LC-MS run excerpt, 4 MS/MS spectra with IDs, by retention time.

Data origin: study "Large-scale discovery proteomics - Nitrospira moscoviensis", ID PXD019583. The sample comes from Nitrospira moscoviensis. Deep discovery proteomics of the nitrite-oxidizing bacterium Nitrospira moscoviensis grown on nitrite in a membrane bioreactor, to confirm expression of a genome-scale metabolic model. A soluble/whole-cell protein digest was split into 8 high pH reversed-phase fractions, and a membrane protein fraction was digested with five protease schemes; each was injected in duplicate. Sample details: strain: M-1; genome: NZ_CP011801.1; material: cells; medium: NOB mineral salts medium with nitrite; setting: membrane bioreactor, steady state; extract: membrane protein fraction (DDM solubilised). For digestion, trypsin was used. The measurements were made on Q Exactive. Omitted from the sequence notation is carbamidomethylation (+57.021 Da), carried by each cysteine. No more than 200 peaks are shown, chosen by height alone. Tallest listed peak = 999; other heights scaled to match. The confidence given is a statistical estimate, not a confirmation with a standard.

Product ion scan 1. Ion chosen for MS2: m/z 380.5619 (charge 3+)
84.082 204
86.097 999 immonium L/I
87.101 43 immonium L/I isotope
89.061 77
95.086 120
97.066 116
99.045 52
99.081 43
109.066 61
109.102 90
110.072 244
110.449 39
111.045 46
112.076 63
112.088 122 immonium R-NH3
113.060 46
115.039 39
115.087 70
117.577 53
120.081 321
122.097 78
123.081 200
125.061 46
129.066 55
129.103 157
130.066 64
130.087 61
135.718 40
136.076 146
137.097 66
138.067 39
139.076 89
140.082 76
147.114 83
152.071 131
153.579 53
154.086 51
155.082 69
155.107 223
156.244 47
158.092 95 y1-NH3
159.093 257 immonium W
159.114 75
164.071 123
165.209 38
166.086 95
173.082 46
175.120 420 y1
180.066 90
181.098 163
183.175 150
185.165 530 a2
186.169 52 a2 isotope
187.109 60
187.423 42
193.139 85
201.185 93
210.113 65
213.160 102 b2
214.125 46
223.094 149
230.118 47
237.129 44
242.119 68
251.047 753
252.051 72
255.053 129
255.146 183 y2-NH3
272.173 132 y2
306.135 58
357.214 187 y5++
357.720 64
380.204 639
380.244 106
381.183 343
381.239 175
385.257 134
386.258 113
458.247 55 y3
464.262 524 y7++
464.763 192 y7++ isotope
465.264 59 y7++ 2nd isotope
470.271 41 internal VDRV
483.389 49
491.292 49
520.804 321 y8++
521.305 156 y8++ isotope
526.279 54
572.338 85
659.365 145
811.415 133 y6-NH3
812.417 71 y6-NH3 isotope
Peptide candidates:
1) VLVDRVWPR (prob. 0.99)
Protein: Uroporphyrin-III C-methyltransferase (NITMOv2_2023, A0A0K2GBW9); Residues: 20-28; Protein's organism: Nitrospira moscoviensis; Precursor neutral mass: 1138.664 Da; Order taken from the database: V3-D4, R5-V6

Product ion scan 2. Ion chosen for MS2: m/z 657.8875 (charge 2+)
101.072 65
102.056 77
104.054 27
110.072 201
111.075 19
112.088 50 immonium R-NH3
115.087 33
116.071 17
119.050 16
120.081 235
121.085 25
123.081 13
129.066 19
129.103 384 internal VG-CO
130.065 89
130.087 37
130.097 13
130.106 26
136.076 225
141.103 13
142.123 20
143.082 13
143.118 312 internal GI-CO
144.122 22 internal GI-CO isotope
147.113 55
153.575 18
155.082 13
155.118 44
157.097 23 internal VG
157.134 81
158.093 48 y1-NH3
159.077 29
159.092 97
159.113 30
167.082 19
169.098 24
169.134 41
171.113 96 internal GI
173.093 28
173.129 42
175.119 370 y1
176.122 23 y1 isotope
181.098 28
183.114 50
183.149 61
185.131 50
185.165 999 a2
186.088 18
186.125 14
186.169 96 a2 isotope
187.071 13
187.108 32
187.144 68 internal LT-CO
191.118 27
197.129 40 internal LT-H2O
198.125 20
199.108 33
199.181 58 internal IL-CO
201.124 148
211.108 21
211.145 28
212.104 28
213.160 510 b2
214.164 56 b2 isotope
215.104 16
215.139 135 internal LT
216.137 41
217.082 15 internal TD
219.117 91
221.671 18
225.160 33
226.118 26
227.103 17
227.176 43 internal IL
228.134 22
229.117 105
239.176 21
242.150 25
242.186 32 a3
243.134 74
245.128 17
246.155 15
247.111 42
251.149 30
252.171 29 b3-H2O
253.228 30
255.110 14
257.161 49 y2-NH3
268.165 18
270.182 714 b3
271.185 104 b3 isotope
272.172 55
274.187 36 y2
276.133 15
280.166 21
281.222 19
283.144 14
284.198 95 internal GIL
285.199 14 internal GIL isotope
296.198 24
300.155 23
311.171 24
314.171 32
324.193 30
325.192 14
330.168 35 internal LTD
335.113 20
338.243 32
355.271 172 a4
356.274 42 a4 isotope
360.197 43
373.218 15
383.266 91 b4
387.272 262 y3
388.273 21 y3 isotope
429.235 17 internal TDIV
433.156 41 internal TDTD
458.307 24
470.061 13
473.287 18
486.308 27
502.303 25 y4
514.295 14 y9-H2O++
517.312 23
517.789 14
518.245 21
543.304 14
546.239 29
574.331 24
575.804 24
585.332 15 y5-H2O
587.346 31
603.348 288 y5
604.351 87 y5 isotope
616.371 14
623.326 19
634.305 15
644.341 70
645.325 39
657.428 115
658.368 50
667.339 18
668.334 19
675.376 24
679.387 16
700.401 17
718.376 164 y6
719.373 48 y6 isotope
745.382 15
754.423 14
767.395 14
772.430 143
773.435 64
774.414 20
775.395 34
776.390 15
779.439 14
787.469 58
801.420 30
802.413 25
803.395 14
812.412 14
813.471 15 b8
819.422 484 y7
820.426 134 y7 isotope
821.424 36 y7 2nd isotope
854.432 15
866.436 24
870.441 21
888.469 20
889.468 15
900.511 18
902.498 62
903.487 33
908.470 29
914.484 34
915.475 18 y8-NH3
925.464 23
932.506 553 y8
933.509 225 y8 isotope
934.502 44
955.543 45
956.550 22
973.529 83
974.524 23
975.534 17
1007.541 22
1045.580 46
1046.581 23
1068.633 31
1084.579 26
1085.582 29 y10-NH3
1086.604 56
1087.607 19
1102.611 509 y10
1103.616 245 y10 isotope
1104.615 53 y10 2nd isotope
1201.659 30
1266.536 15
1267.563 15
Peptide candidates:
1) LVGILTDTDIVR (prob. 0.99)
Protein: CBS domain-containing protein (NITMOv2_1735, A0A0K2GB32); Residues: 45-56; Protein's organism: Nitrospira moscoviensis; Precursor neutral mass: 1313.760 Da; Order taken from the database: L1-V2
Likely also present: EVIADSIELVAR/2 at m/z 657.87, with 229.117 (b2) | 246.155 (y2) | 458.307 (y4) | 787.469 (y7) | 902.498 (y8) | 973.529 (y9)

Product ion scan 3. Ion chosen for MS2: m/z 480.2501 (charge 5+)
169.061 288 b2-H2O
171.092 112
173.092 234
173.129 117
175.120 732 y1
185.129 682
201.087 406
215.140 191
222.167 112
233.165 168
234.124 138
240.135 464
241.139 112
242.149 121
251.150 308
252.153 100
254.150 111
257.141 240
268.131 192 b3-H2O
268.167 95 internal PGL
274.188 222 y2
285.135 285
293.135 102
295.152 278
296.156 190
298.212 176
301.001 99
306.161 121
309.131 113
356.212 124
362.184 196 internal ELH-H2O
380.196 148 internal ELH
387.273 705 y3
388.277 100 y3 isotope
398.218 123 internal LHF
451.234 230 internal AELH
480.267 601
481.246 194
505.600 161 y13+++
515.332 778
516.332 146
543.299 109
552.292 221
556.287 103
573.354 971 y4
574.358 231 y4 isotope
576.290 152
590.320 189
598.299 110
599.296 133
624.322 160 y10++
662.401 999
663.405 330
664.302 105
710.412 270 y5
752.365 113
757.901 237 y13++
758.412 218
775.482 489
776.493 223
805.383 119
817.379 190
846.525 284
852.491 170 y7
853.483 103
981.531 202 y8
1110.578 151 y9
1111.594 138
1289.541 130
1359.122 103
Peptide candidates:
1) EGVAELHFPGLHEEAAHWLVR (prob. 0.99)
Protein: Putative cyclase (NITMOv2_2228, A0A0K2GCQ4); Residues: 180-200; Protein's organism: Nitrospira moscoviensis; Precursor neutral mass: 2396.214 Da; Order taken from the database: E1-F8, P9-L11

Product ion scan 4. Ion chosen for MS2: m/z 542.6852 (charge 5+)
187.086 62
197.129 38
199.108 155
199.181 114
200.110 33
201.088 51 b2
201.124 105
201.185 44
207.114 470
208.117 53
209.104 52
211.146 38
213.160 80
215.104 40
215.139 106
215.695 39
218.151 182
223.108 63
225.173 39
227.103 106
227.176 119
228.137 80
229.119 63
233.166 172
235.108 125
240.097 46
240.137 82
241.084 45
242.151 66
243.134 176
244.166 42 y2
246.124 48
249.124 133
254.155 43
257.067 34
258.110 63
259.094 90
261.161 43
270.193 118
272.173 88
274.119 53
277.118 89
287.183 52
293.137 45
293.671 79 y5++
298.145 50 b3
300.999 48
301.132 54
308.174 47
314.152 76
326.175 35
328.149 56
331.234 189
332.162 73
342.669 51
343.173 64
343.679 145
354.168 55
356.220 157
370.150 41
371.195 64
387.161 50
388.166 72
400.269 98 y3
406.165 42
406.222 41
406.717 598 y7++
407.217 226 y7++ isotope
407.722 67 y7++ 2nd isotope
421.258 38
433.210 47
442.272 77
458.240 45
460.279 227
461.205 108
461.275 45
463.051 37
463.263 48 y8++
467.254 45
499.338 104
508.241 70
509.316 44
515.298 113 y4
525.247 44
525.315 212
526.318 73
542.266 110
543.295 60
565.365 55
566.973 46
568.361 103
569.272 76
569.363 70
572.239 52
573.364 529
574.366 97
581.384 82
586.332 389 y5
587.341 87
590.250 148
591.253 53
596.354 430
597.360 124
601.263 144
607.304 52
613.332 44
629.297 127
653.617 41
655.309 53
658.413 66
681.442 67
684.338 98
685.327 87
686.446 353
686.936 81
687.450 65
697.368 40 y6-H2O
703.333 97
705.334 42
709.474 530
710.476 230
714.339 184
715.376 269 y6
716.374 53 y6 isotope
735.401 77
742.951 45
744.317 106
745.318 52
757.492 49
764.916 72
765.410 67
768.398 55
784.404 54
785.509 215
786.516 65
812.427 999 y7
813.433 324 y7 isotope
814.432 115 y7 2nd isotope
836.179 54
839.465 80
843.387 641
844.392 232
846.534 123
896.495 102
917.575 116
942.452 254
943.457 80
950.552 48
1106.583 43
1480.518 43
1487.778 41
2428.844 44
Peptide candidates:
1) EAPSFEEIVKSYEKFIPEADRPK (prob. 0.90)
Protein: Putative dihem cytochrome c (NITMOv2_3642, A0A0K2GGR8); Residues: 286-308; Protein's organism: Nitrospira moscoviensis; Precursor neutral mass: 2708.390 Da; Order taken from the database: E1-A2, S4-F15, P22-K23